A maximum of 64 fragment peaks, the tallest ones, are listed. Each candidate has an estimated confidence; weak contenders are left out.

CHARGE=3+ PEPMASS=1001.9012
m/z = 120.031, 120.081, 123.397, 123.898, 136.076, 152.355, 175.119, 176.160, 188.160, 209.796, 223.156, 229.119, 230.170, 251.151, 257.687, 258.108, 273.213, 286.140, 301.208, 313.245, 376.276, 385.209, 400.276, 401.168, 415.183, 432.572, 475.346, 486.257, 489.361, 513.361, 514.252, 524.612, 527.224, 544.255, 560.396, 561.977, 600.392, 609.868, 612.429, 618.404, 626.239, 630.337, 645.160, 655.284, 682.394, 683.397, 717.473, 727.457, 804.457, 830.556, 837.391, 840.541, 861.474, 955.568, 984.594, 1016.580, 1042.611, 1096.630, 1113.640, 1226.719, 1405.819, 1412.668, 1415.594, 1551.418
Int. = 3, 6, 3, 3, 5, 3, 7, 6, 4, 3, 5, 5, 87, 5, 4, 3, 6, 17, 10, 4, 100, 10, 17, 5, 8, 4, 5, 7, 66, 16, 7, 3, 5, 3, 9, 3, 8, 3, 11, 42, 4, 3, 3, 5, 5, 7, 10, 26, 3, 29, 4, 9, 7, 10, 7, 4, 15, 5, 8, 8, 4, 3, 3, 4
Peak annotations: 376.276 y1 | 489.361 y2 | 560.396 y3 | 1042.611 y8 | 301.208 b1 | 400.276 b2 | 513.361 b3 | 612.429 b4 | 727.457 b5 | 840.541 b6 | 955.568 b7 | 1113.640 b9 | 1226.719 b10 | 682.394 b11++ | 273.213 a1 | 223.156 int(LH-CO) | 229.119 int(DL) | 251.151 int(LH) | 258.108 int(QE) | 286.140 int(LN[Deamidated]G) | 401.168 int(DLN[Deamidated]G) | 230.170 intact tag
Best hit: [TMT6plex]-AVLVDLN[Deamidated]GTLHIEDAAVPGAQEALK[TMT6plex] (prob. 99%)
Share of listed intensity explained: 62% | Bond coverage: 14 of 24 | From protein: Haloacid dehalogenase-like hydrolase domain-containing protein 2 (Hdhd2, Q3UGR5) | Protein positions: 9-33 | Residues the ladder does not order: G8-T9, I12-V17, P18-E22

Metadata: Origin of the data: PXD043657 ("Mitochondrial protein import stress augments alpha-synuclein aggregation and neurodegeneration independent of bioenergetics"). Sample from Mus musculus. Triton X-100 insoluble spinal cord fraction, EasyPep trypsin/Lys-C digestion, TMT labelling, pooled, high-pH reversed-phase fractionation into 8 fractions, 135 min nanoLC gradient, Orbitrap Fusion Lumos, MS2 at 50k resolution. Experimental condition: material: spinal cord, Triton X-100 insoluble fraction; extract: 0.5% Triton X-100 insoluble fraction. Proteolytic enzyme: trypsin. Spectra were acquired on Orbitrap Fusion Lumos.